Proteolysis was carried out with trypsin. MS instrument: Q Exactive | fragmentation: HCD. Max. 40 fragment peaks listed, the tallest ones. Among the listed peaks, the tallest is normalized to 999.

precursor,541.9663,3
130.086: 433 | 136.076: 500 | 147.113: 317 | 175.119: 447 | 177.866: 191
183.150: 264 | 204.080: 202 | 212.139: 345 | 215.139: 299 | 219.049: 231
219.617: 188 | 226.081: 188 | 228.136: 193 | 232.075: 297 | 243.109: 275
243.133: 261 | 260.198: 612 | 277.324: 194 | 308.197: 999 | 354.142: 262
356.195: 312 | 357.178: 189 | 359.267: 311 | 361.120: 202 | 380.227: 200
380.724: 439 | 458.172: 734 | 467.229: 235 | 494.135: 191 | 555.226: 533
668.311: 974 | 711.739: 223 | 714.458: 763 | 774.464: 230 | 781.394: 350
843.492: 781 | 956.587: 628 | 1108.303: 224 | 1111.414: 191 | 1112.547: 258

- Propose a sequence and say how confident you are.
  C[Carbamidomethyl]AEPPLLENQLVLK (near certain)

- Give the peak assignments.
  147.113,y(1)+
260.198,y(2)+
359.267,y(3)+
714.458,y(6)+
843.492,y(7)+
956.587,y(8)+
232.075,b(2)+
361.120,b(3)+
458.172,b(4)+
555.226,b(5)+
668.311,b(6)+
781.394,b(7)+
130.086,y(1)-NH3+
204.080,a(2)+
215.139,internal-LE-CO
243.109,internal-NQ
243.133,internal-LE
308.197,internal-PPL
356.195,internal-NQL
357.178,internal-LEN

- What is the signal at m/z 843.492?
  At m/z 843.492: y(7)+, corresponding to the last 7 residues (ENQLVLK), charge 1+.

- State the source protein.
  Sushi, von Willebrand factor type A, EGF and pentraxin domain-containing protein 1 (Svep1, A2AVA0), residues 2322 to 2335.

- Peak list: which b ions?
  b2, b3, b4, b5, b6 and b7.